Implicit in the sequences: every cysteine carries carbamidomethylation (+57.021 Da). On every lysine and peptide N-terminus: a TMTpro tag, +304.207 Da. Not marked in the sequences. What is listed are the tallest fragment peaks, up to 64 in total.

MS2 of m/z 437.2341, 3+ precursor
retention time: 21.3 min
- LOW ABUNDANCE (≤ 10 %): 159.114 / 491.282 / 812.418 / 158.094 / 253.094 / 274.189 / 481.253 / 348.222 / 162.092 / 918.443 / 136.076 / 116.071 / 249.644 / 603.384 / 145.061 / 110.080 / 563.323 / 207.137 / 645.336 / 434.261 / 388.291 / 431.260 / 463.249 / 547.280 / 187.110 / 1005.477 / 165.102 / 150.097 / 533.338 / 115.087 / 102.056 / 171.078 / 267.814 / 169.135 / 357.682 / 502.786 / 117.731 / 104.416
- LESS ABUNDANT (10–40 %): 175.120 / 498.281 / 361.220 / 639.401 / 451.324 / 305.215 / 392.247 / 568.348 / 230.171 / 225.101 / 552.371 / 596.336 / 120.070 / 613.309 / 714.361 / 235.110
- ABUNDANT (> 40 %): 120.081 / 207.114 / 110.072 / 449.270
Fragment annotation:
mz,ion
175.120,y(1)
274.189,y(2)
361.220,y(3)
498.281,y(4)
249.644,y(4)^2
613.309,y(5)
714.361,y(6)
357.682,y(6)^2
918.443,y(8)
392.247,b(1)
449.270,b(2)
596.336,b(3)
812.418,b(5)
158.094,y(1)-NH3
481.253,y(4)-NH3
431.260,b(2)-H2O
568.348,a(3)
159.114,int(SV-CO)
187.110,int(SV)
225.101,int(HS)
253.094,int(DH)
110.072,immonium H
120.081,immonium F
305.215,tag ion
ID: SGFTDHSVR (0.99)
Modified residues: only the fixed ones
Chemical formula: C50[13C]7H89N15[15N]2O18
Share of listed intensity explained: 61%
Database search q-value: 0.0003
Protein match: 5'-3' exoribonuclease 1 (Xrn1, P97789)
Location: 1270-1278
Species: Mus musculus
Precursor neutral mass: 1308.680 Da
Order not fixed by the main ion series: none

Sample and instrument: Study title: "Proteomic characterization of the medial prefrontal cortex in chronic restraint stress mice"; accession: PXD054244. The sample material stems from Mus musculus. Conditions of this sample: material: medial prefrontal cortex. Digestion enzyme: trypsin. What were the spectra measured on? Orbitrap Fusion Lumos.